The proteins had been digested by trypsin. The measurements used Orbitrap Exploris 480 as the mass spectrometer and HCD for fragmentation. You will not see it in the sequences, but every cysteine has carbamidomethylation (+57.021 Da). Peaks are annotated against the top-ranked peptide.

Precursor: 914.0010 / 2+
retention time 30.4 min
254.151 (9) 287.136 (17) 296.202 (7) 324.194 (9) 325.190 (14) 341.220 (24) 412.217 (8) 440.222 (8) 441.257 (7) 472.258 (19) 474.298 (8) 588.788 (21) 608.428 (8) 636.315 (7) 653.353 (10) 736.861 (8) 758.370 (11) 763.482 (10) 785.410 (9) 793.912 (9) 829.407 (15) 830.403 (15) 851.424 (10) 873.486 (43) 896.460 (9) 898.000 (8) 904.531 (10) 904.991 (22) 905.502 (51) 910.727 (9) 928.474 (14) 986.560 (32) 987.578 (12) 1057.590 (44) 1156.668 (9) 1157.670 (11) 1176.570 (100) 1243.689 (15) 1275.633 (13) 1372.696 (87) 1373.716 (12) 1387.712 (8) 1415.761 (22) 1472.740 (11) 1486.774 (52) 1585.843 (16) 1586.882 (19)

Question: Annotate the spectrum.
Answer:
- 324.194: b3-NH3
- 341.220: b3
- 474.298: y4
- 873.486: y8
- 904.991: p-H2O++
- 905.502: p-NH3++
- 986.560: y9
- 1057.590: y10
- 1156.668: y11
- 1157.670: y11 isotope
- 1243.689: y12
- 1415.761: y14
- 1486.774: y15
- 1585.843: y16

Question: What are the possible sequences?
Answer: QLVAGDSVALGENVLSVR, 99%

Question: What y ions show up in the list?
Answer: y4, y8, y9, y10, y11, y12, y14, y15 and y16.

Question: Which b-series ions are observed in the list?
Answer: b3.

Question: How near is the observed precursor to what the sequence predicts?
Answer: Calculation gives m/z 914.0022, hence an error of -1.3 ppm.

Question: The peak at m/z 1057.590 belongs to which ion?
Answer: The peak at m/z 1057.590 belongs to y10, i.e. the last 10 residues (ALGENVLSVR), charge 1+.